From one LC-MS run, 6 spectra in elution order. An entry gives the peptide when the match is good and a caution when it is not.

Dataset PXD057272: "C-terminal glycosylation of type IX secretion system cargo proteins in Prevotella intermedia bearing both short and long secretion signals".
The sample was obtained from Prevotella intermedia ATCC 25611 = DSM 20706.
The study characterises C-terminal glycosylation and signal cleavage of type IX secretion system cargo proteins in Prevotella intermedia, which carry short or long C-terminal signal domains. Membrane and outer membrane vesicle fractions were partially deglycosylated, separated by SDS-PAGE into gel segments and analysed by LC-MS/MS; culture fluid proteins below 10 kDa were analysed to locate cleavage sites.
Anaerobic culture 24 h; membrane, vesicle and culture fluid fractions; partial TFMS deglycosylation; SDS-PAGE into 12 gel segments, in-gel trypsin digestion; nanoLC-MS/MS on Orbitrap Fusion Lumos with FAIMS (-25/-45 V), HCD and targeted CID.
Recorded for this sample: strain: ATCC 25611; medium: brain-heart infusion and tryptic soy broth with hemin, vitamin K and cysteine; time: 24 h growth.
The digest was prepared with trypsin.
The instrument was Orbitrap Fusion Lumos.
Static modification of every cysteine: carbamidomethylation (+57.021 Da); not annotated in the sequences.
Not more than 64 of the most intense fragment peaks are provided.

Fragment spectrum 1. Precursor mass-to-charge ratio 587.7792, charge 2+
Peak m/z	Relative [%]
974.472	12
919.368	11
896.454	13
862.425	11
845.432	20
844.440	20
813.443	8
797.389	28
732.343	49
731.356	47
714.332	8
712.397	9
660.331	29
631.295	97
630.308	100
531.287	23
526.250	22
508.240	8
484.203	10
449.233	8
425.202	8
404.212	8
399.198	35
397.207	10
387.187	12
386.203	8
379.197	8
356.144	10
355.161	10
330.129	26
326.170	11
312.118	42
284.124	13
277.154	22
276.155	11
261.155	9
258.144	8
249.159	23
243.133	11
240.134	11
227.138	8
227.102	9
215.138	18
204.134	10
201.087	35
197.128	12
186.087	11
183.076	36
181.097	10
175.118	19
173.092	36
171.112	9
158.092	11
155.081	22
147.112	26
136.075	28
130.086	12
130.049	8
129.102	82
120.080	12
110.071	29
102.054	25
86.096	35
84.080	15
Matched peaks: 147.112 -> y(1) +K, 276.155 -> y(2) +E, 404.212 -> y(3) +Q, 630.308 -> y(5) +PE, 731.356 -> y(6) +T, 844.440 -> y(7) +L, 201.087 -> b(2) +EA, 330.129 -> b(3) +E, 129.102 -> y(1)-H2O, 130.086 -> y(1)-NH3, 258.144 -> y(2)-H2O, 386.203 -> y(3)-H2O, 387.187 -> y(3)-NH3, 714.332 -> y(6)-NH3, 183.076 -> b(2)-H2O, 312.118 -> b(3)-H2O, 425.202 -> b(4)-H2O, 526.250 -> b(5)-H2O, 102.054 -> a(1), 173.092 -> a(2), 355.161 -> int(PEQ), 484.203 -> int(PEQE), 84.080 -> imm(K-NH3), 86.096 -> imm(L/I)
Candidate peptides:
- EAELTPEQEK selected as M+1	0.15
- EAELTPEQ[Deamidated]EK	0.10
- none of these	0.75
Precursor neutral mass: 1173.544 Da (M+1 peak)

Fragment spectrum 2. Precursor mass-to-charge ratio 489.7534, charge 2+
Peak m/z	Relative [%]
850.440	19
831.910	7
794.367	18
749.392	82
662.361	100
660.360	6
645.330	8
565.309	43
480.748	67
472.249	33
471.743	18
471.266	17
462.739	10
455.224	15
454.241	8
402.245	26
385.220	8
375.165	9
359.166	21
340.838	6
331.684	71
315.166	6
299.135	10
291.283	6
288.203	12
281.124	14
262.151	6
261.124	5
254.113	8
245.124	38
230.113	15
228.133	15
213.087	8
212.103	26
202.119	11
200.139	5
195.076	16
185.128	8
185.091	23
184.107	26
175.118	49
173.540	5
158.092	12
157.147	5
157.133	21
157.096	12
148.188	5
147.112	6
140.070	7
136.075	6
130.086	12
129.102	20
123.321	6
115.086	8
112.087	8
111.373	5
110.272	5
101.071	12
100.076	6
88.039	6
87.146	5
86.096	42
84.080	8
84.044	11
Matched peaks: 175.118 -> y(1) +R, 288.203 -> y(2) +L, 402.245 -> y(3) +N, 565.309 -> y(4) +Y, 662.361 -> y(5) +P, 331.684 -> y(5)^2, 749.392 -> y(6) +S, 850.440 -> y(7) +T, 230.113 -> b(2) +QT, 158.092 -> y(1)-NH3, 385.220 -> y(3)-NH3, 645.330 -> y(5)-NH3, 212.103 -> b(2)-H2O, 213.087 -> b(2)-NH3, 299.135 -> b(3)-H2O, 101.071 -> a(1), 202.119 -> a(2), 480.748 -> precursor-H2O^2, 157.096 -> int(SP-CO), 185.091 -> int(SP), 200.139 -> int(NL-CO), 228.133 -> int(NL), 261.124 -> int(PY), 375.165 -> int(PYN), 84.044 -> imm(Q-NH3), 86.096 -> imm(L/I), 112.087 -> imm(R-NH3), 136.075 -> imm(Y)
Candidate peptides:
- QTSPYNLR	0.99
Mods: none | Molecular formula: C42H67N13O14 | Explained intensity: 63% | Backbone bonds with an ion: 7 of 7 | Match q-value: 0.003 | Precursor neutral mass: 977.492 Da | Peptide ends: one end was not made by the enzyme | Order taken from the database: none

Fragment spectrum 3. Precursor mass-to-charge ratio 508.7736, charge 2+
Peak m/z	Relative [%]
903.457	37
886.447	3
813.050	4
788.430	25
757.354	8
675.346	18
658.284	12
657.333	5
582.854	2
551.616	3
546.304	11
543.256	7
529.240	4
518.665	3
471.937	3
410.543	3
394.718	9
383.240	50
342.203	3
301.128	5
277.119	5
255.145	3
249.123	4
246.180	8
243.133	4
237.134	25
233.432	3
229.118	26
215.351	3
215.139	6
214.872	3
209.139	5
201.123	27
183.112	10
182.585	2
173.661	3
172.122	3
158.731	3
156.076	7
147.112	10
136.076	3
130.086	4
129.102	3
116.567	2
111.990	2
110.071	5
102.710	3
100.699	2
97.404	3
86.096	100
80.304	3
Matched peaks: 147.112 -> y(1) +K, 246.180 -> y(2) +V, 546.304 -> y(4) +FH[Oxidation], 675.346 -> y(5) +E, 788.430 -> y(6) +I, 394.718 -> y(6)^2, 903.457 -> y(7) +D, 229.118 -> b(2) +ID, 342.203 -> b(3) +I, 129.102 -> y(1)-H2O, 130.086 -> y(1)-NH3, 657.333 -> y(5)-H2O, 201.123 -> a(2), 215.139 -> int(IE-CO), 243.133 -> int(IE), 249.123 -> int(EF-CO), 277.119 -> int(EF), 301.128 -> int(FH[Oxidation]), 529.240 -> int(EFH[Oxidation]V), 543.256 -> int(IEFH[Oxidation]), 86.096 -> imm(L/I), 110.071 -> imm(H)
Candidate peptides:
- IDIEFH[Oxidation]VK	0.55
- none of these	0.45
Precursor neutral mass: 1015.533 Da

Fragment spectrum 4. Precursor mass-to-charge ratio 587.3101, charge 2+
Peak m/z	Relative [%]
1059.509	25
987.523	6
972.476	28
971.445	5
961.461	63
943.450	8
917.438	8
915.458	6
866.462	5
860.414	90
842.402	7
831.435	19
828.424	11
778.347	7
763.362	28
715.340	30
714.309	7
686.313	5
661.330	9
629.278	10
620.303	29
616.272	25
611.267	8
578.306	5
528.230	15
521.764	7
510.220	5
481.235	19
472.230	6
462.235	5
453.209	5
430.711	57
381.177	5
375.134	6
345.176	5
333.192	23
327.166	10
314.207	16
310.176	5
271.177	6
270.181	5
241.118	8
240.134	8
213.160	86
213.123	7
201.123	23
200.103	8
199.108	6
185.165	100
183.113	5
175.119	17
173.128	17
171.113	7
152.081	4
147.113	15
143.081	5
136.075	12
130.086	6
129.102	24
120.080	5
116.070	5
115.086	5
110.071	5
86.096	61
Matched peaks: 147.113 -> y(1) +K, 333.192 -> y(2) +W, 462.235 -> y(3) +E, 620.303 -> y(5) +GT, 763.362 -> y(6) +E[Methyl], 860.414 -> y(7) +P, 430.711 -> y(7)^2, 961.461 -> y(8) +T, 481.235 -> y(8)^2, 213.160 -> b(2) +IV, 314.207 -> b(3) +T, 129.102 -> y(1)-H2O, 130.086 -> y(1)-NH3, 842.402 -> y(7)-H2O, 943.450 -> y(8)-H2O, 472.230 -> y(8)-H2O^2, 521.764 -> y(9)-H2O^2, 185.165 -> a(2), 578.306 -> precursor-H2O^2, 171.113 -> int(TP-CO), 173.128 -> int(VT-CO), 183.113 -> int(VT-H2O), 199.108 -> int(TP), 201.123 -> int(VT), 213.123 -> int(PE[Methyl]-CO), 241.118 -> int(PE[Methyl]), 528.230 -> int(PE[Methyl]GTE), 714.309 -> int(PE[Methyl]GTEW), 86.096 -> imm(L/I)
Candidate peptides:
- IVTPE[Methyl]GTEWK	0.90
Mods: methylation on E5 | Molecular formula: C54H84N12O17 | Explained intensity: 69% | Backbone bonds with an ion: 7 of 9 | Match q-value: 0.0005 | From protein: 50S ribosomal protein L7/L12 (CUB97_02415, A0A2M8MB88) | Residues: 230-239 | Precursor neutral mass: 1172.606 Da | Order taken from the database: I1-V2, G6-T7

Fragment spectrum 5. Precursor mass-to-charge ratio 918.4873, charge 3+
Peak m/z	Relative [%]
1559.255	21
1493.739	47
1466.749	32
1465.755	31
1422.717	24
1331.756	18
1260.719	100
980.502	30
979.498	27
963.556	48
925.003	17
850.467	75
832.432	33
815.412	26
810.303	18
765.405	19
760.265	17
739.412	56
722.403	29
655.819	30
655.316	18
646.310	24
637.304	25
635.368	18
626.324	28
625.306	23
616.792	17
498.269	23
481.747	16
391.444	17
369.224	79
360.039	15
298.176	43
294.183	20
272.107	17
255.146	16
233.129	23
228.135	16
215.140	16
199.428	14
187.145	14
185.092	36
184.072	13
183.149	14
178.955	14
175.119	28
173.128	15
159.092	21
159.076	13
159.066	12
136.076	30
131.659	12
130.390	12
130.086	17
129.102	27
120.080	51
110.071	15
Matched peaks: none
Candidate peptides: no reliable match
Precursor neutral mass: 2752.440 Da

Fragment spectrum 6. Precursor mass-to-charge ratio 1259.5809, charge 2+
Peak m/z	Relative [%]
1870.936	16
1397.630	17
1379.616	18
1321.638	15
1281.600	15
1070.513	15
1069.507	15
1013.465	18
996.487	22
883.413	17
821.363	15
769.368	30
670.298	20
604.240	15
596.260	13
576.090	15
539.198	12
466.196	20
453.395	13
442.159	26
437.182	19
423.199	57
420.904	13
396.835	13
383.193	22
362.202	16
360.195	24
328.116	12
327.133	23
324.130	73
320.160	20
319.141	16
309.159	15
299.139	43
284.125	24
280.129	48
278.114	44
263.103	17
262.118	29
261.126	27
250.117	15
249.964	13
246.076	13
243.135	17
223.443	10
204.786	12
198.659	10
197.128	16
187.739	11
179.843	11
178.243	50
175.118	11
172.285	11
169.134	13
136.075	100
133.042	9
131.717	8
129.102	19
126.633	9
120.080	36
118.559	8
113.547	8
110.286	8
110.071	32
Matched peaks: 280.129 -> y(2) +NF, 324.130 -> b(3) +DAH, 423.199 -> b(4) +V, 670.298 -> b(6) +W[Trp->Kynurenin]G, 769.368 -> b(7) +V, 883.413 -> b(8) +N, 996.487 -> b(9) +L, 262.118 -> y(2)-H2O, 263.103 -> y(2)-NH3, 1379.616 -> b(13)-NH3, 319.141 -> int(NFG), 320.160 -> int(GVY), 110.071 -> imm(H), 120.080 -> imm(F), 136.075 -> imm(Y)
Candidate peptides:
- DAHVW[Trp->Kynurenin]GVNLDGNNVNFGVYYNF	0.40
- none of these	0.60
Precursor neutral mass: 2517.147 Da